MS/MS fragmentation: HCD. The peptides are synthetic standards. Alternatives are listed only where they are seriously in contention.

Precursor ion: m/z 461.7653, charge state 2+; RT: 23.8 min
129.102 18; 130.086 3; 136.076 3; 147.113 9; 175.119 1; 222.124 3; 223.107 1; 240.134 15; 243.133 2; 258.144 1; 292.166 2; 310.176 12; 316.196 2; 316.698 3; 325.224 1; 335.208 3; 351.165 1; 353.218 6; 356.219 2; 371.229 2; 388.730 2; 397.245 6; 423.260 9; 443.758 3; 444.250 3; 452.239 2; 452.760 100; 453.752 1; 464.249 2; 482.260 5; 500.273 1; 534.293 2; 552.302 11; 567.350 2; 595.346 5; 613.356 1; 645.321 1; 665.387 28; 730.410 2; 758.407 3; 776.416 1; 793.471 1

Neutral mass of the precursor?
921.516 Da; that is (m/z − 1.00728) times 2.

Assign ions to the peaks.
y1-H2O at 129.102 | y1-NH3 at 130.086 | Imm-Y at 136.076 | y1 at 147.113 | b2-H2O at 240.134 | internal LE at 243.133 | b2 at 258.144 | y2-H2O at 292.166 | y2 at 310.176 | b3-H2O at 353.218 | internal LEI at 356.219 | b3 at 371.229 | y6-NH3(2+) at 388.730 | y6(2+) at 397.245 | y3 at 423.260 | parent-H2O(2+) at 452.760 | b4-H2O at 482.260 | b4 at 500.273 | y4-H2O at 534.293 | y4 at 552.302 | b5-H2O at 595.346 | b5 at 613.356 | y5 at 665.387 | b6-H2O at 758.407 | b6 at 776.416

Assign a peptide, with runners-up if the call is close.
EKLEIYK - confident, 99%

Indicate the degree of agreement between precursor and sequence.
The m/z calculates to 461.7658, so the error is -1.2 ppm.

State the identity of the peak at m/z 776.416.
The peak at m/z 776.416 is the ion b6, which here means the first 6 residues (EKLEIY), charge 1+.

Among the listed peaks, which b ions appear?
b2, b3, b4, b5 and b6.

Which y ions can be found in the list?
y1, y2, y3, y4, y5 and y6.